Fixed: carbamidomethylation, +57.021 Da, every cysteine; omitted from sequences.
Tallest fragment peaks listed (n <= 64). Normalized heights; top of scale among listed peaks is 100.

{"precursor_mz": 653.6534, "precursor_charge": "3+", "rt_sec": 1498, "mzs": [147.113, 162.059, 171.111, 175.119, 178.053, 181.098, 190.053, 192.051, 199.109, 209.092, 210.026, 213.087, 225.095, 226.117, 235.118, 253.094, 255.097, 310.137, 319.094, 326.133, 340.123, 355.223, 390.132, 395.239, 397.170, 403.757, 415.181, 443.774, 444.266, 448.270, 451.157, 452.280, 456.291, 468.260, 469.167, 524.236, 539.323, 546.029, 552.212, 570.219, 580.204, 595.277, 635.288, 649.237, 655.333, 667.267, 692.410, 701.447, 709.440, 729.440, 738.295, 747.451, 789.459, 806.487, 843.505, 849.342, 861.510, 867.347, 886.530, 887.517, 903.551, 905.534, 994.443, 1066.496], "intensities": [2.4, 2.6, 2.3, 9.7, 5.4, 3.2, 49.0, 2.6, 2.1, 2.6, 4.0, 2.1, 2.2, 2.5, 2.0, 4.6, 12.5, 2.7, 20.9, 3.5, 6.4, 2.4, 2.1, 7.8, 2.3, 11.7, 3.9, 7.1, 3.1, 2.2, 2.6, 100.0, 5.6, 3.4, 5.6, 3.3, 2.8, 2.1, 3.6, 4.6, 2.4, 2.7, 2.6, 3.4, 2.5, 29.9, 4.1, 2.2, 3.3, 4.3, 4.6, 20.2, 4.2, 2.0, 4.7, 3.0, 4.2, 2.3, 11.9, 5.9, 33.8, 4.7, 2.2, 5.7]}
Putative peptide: [+42.0106]-M[+15.9949]EAPTESHDPPPRPLAR (confident)
Mods: acetylation on the N-terminus and oxidation on M1 | Chemical formula: C83H131N25O28S | Calculated monoisotopic mass: 1957.9316 Da | Precursor mass error: +3.4 ppm | Backbone bonds with an ion: 8 of 16 | Taxon: Mus musculus | Neutral mass: 1957.938 Da | Order taken from the database: P4-D9, P12-R13, P14-A16
Annotated peaks:
162.059,a1
171.111,internal PT-CO
175.119,y1
181.098,internal PT-H2O
190.053,b1
199.109,internal PT
213.087,internal DP
225.095,internal SH
253.094,internal HD
255.097,b2-CH4SO
310.137,internal DPP
319.094,b2
326.133,b3-CH4SO
340.123,internal SHD
355.223,y6++
390.132,b3
395.239,y7-NH3++
403.757,y7++
415.181,internal PTES
443.774,y8-NH3++
452.280,y8++
456.291,y4
469.167,b4-H2O
524.236,b5-CH4SO
570.219,b5-H2O
667.267,internal PTESHD
692.410,y6-NH3
709.440,y6
789.459,y7-NH3
806.487,y7
886.530,y8-NH3
903.551,y8

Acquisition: The sample material stems from Mus musculus. Recorded for this sample: material: cerebral cortex; genotype: 14-3-3θ S232D knock-in; sex: male; time: 3 months of age; extract: anti-14-3-3θ immunoprecipitation. Proteolysis was carried out with trypsin. Spectra were recorded on LTQ Orbitrap Velos using HCD fragmentation.